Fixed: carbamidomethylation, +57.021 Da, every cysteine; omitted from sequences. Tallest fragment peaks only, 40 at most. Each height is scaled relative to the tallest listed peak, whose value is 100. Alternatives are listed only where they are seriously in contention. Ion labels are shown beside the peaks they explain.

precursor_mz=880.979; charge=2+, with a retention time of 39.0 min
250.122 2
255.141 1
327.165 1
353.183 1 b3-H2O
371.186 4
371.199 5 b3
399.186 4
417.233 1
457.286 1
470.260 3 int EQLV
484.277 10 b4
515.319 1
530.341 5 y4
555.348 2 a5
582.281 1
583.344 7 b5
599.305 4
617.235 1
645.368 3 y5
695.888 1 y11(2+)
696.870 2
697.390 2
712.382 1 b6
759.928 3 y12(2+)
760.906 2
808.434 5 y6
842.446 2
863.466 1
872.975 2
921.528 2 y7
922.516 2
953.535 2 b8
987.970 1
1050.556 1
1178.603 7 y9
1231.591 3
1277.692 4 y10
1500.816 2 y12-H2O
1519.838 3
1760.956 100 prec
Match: IEQLVEQLYDINKR
Estimated confidence: 0.99
Other possibilities: -
Mods: none
Share of listed intensity explained: 80%
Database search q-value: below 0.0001
Species: Brucella abortus
Neutral mass: 1759.943 Da
Stretches of unproven order: I1-E2, I11-R14

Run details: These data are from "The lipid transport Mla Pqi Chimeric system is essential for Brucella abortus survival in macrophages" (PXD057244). Source organism: Brucella abortus. Sample conditions: material: cell lysate; extract: Strep-tag affinity pull-down of MpcA (MagStrep XT beads). The enzyme used for digestion was trypsin. MS instrument: timsTOF Pro.